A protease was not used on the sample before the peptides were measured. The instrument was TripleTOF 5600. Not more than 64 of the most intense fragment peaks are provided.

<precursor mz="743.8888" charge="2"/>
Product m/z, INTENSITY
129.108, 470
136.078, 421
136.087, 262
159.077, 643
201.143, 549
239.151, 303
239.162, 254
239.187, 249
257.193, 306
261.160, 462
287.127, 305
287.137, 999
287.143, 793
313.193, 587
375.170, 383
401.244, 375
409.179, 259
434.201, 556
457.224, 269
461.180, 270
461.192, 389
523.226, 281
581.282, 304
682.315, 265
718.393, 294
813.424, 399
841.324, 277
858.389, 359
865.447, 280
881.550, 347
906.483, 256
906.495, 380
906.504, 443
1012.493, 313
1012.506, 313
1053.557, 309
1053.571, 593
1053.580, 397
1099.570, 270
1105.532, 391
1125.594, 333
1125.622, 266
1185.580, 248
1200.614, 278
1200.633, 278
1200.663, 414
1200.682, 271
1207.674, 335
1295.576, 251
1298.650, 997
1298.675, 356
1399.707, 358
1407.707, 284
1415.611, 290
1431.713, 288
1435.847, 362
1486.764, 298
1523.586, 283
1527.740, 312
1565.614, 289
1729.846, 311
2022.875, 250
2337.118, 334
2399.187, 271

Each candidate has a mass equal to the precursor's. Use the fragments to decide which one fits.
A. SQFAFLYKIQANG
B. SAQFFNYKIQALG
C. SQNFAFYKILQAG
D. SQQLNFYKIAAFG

Result: B, SAQFFNYKIQALG.

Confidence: confident
Ion assignments: y8+ = 906.504 | y9+ +F = 1053.571 | y10+ +F = 1200.633 | b2+ +SA = 159.077 | b3+ +Q = 287.137 | b4+ +F = 434.201 | b5+ +F = 581.282 | b7+ +NY = 858.389 | b9+ +KI = 1099.570 | b11+ +QA = 1298.650 | precursor+ = 1486.764 | Y immonium = 136.078